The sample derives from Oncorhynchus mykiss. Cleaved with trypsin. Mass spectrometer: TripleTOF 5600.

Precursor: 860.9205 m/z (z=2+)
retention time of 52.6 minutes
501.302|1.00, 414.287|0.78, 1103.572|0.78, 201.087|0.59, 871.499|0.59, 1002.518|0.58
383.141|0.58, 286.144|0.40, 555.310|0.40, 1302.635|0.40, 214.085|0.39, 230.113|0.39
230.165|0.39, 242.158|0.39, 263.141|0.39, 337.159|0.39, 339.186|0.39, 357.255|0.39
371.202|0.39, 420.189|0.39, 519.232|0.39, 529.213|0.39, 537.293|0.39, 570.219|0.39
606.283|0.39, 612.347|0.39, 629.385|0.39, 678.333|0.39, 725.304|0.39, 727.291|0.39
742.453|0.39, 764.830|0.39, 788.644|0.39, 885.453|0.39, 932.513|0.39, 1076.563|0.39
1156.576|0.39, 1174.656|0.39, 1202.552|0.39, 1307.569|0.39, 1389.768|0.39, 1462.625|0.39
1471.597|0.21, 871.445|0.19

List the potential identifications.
{"EAMSQATMELQSGPLK": "secure"}

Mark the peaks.
201.087 is b2 | 357.255 is y3 | 501.302 is y5 | 529.213 is b5-H2O | 612.347 is y6-NH3 | 742.453 is y7 | 871.499 is y8 | 1002.518 is y9 | 1103.572 is y10 | 1307.569 is b12

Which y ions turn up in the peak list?
y3, y5, y7, y8, y9 and y10.

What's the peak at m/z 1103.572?
The ion at m/z 1103.572 is y10, corresponding to the last 10 residues (TMELQSGPLK), charge 1+.

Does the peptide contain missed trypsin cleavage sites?
No site was missed.